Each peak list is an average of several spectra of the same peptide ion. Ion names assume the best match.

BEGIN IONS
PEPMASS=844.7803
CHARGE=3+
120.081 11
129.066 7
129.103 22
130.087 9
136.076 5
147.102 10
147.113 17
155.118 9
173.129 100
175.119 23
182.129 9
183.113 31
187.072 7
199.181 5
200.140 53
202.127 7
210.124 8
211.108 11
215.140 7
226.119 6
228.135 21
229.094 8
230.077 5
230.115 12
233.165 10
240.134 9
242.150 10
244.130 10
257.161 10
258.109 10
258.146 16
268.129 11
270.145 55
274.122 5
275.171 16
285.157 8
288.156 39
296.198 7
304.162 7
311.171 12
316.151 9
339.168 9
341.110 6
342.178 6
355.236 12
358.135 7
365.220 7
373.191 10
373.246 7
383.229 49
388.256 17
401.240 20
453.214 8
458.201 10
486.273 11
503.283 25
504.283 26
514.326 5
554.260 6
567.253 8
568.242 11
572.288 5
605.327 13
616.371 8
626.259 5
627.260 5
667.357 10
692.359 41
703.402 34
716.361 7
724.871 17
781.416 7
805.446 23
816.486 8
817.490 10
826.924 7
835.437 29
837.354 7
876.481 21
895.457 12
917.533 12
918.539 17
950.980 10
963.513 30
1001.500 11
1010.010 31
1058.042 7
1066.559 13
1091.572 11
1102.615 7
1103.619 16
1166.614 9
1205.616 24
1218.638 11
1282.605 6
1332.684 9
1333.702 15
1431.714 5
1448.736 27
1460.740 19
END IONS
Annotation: y1 175.119 | y2 304.162 | y4 504.283 | y5 605.327 | y6 692.359 | y7 805.446 | y8 876.481 | y9 963.513 | y10 1091.572 | y11 1205.616 | y12 1333.702 | y12^2 667.357 | y13 1448.736 | y13^2 724.871 | y14^2 781.416 | y16^2 895.457 | y18^2 1010.010 | y19^2 1066.559 | y21^2 1166.614 | b3 288.156 | b4 401.240 | b5 514.326 | y4-H2O 486.273 | y4-NH3^2 244.130 | y13-NH3 1431.714 | y13-NH3^2 716.361 | y17-NH3^2 950.980 | y18-NH3^2 1001.500 | y19-NH3^2 1058.042 | b2-H2O 183.113 | b3-H2O 270.145 | b4-H2O 383.229 | a2 173.129 | a4 373.246 | internal NI-CO 200.140 | internal IT 215.140 | internal NI 228.135 | internal NN 229.094 | internal TQ 230.115 | internal NNI 342.178 | internal TQNN 458.201
Proposed peptides: {"SLSLITQNNIN[+0.9840]KNQSALSTSIER": "98%"}
Formula: C105H182N32O40
Calculated mass: 2531.3191 Da
Stretches of unproven order: S1-L2, T6-Q7, S20-I21

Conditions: This sample is of Escherichia coli origin. Peptide fragmentation: HCD.